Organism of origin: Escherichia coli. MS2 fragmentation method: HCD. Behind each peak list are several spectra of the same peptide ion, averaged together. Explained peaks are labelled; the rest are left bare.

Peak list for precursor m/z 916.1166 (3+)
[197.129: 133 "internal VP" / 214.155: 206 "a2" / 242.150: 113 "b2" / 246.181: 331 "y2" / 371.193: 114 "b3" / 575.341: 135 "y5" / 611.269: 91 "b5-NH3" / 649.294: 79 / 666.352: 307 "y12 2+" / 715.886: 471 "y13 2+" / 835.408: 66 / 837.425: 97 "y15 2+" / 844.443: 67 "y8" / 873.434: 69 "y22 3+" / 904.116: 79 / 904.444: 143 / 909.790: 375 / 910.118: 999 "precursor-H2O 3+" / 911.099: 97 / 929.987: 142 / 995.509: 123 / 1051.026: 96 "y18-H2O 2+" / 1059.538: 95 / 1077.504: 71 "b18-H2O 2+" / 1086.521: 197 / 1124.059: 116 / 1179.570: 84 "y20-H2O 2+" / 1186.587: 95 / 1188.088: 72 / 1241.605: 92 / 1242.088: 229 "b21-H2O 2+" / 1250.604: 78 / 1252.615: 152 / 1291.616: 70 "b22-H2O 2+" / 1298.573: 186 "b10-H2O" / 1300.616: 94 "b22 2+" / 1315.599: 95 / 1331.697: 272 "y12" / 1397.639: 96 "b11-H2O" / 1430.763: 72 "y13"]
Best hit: QLEQEQMK[Carboxymethyl]QDVPSFRPGDTVEVK (0.90)
Modified residues: carboxymethylation on K8; Bond coverage: 10 of 22; Protein match: Large ribosomal subunit protein bL19 (rplS, P0A7K6); Protein positions: 7-29; Residues the ladder does not order: Q4-K8, Q9-D10, P12-R15, P16-D18, T19-E21